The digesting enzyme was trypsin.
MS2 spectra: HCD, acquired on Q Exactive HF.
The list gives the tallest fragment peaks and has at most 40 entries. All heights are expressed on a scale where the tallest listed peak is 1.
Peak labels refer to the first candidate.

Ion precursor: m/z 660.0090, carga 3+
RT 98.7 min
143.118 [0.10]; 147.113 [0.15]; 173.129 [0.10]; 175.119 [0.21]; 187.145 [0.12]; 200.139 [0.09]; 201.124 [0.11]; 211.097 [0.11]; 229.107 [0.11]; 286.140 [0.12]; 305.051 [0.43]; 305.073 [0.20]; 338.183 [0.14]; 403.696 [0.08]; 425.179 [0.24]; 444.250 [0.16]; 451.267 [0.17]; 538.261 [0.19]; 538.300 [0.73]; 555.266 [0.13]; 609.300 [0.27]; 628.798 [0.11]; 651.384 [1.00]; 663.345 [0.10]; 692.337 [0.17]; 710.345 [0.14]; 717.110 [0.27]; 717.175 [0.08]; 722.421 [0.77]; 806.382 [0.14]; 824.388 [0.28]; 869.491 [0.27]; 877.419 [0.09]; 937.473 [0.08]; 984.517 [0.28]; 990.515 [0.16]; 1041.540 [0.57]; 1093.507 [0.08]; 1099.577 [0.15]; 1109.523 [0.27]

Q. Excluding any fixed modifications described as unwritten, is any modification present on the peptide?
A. Modifications to report: none.

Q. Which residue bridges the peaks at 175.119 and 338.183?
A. Spacing 163.064 -> tyrosine (Y), residue mass 163.063.

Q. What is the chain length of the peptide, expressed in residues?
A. Residue count: 18.

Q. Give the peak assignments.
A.
175.119 y1 +R
338.183 y2 +Y
451.267 y3 +L
538.300 y4 +S
651.384 y5 +I
722.421 y6 +A
869.491 y7 +F
984.517 y8 +D
1041.540 y9 +G
425.179 b4
538.261 b5 +I
609.300 b6 +A
710.345 b7 +T
824.388 b8 +N
937.473 b9 +L
1109.523 b11 +GD
555.266 b11++
628.798 b12++ +F
692.337 b7-H2O
806.382 b8-H2O
403.696 b8-H2O++
173.129 IS-CO internal
201.124 IS internal
286.140 LGD internal

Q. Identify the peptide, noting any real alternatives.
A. ASHEIATNLGDFAISLYR [high, 99%]

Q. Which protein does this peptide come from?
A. Alpha-1-antitrypsin 1-1 (Serpina1a, P07758), residues 40 to 57 (other genes whose proteins hold it: 3).

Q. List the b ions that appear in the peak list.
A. b4, b5, b6, b7, b8, b9, b11 and b12.